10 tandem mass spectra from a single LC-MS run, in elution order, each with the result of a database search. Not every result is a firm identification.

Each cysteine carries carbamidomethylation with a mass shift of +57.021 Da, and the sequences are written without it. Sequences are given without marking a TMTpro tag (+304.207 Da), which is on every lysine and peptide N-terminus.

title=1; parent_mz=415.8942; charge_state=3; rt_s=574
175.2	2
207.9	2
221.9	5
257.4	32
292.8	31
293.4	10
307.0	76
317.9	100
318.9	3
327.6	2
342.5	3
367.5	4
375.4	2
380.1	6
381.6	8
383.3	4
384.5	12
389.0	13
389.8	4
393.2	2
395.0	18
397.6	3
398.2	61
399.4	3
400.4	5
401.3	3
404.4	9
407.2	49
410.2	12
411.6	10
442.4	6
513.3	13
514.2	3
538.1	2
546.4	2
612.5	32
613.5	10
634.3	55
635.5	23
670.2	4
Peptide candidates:
  HAVPCTTR	80%
Annotated peaks: y1 at 175.2; b2^2 at 257.4; b3^2 at 307.0; y5^2 at 317.9; y6^2 at 367.5; precursor-18^3 at 410.2; b1 at 442.4; b2 at 513.3; b2 M+1 at 514.2; b3 at 612.5; b3 M+1 at 613.5; y5 at 634.3

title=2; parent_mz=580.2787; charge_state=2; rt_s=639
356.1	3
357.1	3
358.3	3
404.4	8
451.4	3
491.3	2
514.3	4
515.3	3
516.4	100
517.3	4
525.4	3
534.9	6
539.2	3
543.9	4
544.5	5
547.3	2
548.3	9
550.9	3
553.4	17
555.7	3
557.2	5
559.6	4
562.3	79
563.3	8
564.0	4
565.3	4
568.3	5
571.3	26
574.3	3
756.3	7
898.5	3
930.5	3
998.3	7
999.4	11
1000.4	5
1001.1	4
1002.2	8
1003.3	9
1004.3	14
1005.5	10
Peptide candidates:
  VSCSCSR	90%
Mods: only the fixed ones | Mass error: -1.5 ppm | Backbone bonds with an ion: 2 of 6 | Species: Homo sapiens
Annotated peaks: b1 at 404.4; precursor-18^2 at 571.3; y6 at 756.3; b5 at 898.5

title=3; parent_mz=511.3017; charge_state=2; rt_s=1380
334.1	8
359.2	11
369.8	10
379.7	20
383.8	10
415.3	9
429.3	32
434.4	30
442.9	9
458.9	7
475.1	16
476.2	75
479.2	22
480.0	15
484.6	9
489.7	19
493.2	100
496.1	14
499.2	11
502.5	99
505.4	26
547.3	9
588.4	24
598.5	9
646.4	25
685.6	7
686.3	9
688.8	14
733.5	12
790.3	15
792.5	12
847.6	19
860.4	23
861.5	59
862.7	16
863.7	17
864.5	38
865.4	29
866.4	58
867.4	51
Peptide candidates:
  ELVSGGR	95%
Mods: only the fixed ones | Mass error: -0.0 ppm | Backbone bonds with an ion: 6 of 6 | Species: Homo sapiens
Annotated peaks: y4-17 at 359.2; b1 at 434.4; y5 at 475.1; precursor-18^2 at 502.5; b2 at 547.3; y6 at 588.4; b3 at 646.4; b4 at 733.5; b5 at 790.3; b6 at 847.6

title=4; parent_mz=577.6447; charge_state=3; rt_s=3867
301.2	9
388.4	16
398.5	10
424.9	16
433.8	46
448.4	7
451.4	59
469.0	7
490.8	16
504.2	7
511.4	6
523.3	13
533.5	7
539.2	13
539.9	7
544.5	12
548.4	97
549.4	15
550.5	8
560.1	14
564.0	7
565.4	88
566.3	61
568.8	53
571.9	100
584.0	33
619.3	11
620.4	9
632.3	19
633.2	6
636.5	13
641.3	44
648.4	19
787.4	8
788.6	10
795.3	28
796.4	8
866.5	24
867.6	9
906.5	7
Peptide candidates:
  DLDFANDANK	99%
Mods: only the fixed ones | Mass error: -0.5 ppm | Backbone bonds with an ion: 7 of 9 | Species: Homo sapiens
Annotated peaks: b5-18^2 or y5-17^2 at 424.9; y1 at 451.4; y6^2 at 469.0; b6^2 at 490.8; b7^2 at 548.4; y2 at 565.4; precursor-18^3 at 571.9; b8^2 at 584.0; y3 at 636.5; b3 at 648.4; b4 at 795.3; b4 M+1 at 796.4; b5 at 866.5; b5 M+1 at 867.6

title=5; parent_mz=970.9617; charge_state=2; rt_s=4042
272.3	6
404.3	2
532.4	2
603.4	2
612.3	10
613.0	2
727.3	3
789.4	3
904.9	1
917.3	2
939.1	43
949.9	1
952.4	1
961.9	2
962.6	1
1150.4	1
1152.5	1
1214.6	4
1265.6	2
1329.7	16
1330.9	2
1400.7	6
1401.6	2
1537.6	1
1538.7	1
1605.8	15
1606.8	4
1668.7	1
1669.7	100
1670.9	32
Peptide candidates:
  VQAWYM[Oxidation]DDAPGDPR	99%
Mods: oxidation on M6 | Mass error: +1.5 ppm | Backbone bonds with an ion: 8 of 13 | Species: Homo sapiens
Annotated peaks: y2 at 272.3; b1 at 404.3; b2 at 532.4; b3 at 603.4; y6 at 612.3; y7 at 727.3; b4 at 789.4; precursor-18^2 at 961.9; y10 at 1152.5; b7 at 1214.6; b8 at 1329.7; b8 M+1 at 1330.9; b9 at 1400.7; b9 M+1 at 1401.6; b12 at 1669.7; b12 M+1 at 1670.9

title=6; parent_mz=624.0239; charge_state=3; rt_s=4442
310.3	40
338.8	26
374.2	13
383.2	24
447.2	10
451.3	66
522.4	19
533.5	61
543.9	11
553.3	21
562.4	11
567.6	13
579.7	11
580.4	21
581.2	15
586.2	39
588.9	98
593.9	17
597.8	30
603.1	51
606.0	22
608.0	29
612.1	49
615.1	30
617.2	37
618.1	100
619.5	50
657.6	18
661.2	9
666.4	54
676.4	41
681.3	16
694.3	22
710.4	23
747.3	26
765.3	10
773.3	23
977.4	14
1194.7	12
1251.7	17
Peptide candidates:
  FTLPGSGTEGPAK	99%
Mods: only the fixed ones | Mass error: +0.3 ppm | Backbone bonds with an ion: 7 of 12 | Species: Homo sapiens
Annotated peaks: y3^2 at 310.3; y4^2 at 338.8; y1 at 451.3; y2 at 522.4; b8^2 at 533.5; b2 at 553.3; b9-18^2 at 588.9; y10-18^2 at 593.9; b9^2 at 597.8; y10^2 at 603.1; precursor-18^3 at 618.1; y3 at 619.5; b3 at 666.4; y4 at 676.4; b12^2 or y12^2 at 710.4; b9 at 1194.7; b10 at 1251.7

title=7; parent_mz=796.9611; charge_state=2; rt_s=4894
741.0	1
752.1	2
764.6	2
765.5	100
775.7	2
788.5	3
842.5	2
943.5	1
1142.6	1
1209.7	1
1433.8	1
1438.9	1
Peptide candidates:
  M[Oxidation]AGATPVFIPLR	60%
Annotated peaks: none made

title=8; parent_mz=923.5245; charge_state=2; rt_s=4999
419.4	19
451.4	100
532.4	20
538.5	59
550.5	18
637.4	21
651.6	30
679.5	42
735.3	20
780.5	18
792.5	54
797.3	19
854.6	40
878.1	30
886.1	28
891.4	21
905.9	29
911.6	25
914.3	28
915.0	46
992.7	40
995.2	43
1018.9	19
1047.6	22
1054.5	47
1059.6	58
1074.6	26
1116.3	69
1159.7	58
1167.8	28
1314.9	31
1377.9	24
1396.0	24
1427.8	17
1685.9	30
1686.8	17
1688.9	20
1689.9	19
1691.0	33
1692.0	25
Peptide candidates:
  NLFIEAGCSVK	99%
Mods: only the fixed ones | Mass error: +1.6 ppm | Backbone bonds with an ion: 9 of 10 | Species: Homo sapiens
Annotated peaks: b1 at 419.4; y1 at 451.4; b2 at 532.4; y2 at 550.5; y3 at 637.4; a3 at 651.6; b3 at 679.5; y4-17 at 780.5; b4 at 792.5; y4 at 797.3; y5 at 854.6; precursor-18^2 at 915.0; b6 at 992.7; y7 at 1054.5; y8 at 1167.8; y9 at 1314.9; b10-18 at 1377.9; b10 at 1396.0; y10 at 1427.8

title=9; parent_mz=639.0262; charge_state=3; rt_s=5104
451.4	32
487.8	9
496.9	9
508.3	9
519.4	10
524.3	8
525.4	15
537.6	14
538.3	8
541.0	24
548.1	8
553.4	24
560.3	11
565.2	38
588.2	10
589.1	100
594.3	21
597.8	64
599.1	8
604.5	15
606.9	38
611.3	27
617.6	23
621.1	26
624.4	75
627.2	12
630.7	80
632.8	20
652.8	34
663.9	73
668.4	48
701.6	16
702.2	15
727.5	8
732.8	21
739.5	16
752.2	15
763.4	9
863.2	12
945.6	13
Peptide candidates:
  MLQDTVLAAGCK	90%
Mods: only the fixed ones | Mass error: +0.2 ppm | Backbone bonds with an ion: 5 of 11 | Species: Homo sapiens
Annotated peaks: y1 at 451.4; b6^2 at 496.9; b7^2 or y8-18^2 at 553.4; b8^2 at 589.1; y2-17 at 594.3; y2 at 611.3; b9^2 at 624.4; b10^2 at 652.8; y3 at 668.4; b11^2 at 732.8; y4 at 739.5

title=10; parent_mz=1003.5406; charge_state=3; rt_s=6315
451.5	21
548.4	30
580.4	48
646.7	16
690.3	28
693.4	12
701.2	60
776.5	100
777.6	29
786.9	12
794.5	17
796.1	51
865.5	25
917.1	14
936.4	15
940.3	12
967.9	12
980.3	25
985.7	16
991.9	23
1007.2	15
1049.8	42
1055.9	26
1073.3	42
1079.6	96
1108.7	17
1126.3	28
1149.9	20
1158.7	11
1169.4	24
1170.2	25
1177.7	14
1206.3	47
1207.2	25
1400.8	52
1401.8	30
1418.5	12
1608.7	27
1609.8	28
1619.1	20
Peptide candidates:
  DQM[Oxidation]LQIQNSTEPDPLLATLEK	99%
Mods: oxidation on M3 | Mass error: -1.1 ppm | Backbone bonds with an ion: 10 of 20 | Species: Homo sapiens
Annotated peaks: y1 at 451.5; b2 at 548.4; y2 at 580.4; y3 at 693.4; y10^2 at 701.2; y4-18 at 776.5; y4-18 M+1 at 777.6; y4 at 794.5; b11-18^2 at 796.1; y5 at 865.5; b5 at 936.4; b15-18^2 at 1007.2; b6 at 1049.8; b18^2 at 1158.7; b7 at 1177.7; b19-18^2 at 1206.3; y10 at 1400.8; y10 M+1 at 1401.8; b11 at 1608.7; b11 M+1 at 1609.8

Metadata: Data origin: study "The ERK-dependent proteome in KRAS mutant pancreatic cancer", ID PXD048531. Sample species: Homo sapiens. The study maps ERK-dependent protein and phosphosite changes in KRAS mutant pancreatic cancer cell lines treated with the selective ERK1/2 inhibitor SCH772984 or DMSO for 1 and 24 h. Each cell line forms one TMTpro 16-plex set (quadruplicates per condition and time), fractionated by high-pH reversed phase and analysed for global proteome and Fe-NTA/TiO2-enriched phosphoproteome. Conditions of this sample: material: cultured cells; health: pancreatic ductal adenocarcinoma (KRAS mutant); extract: total peptides (global proteome); multiplexed conditions: SCH772984 1 uM vs vehicle (DMSO), 1 h and 24 h; fraction: 16. For digestion, trypsin was used. The mass spectrometer used was Orbitrap Fusion Lumos, with CID as the fragmentation method. Expect fragment mass errors of up to 0.5 m/z.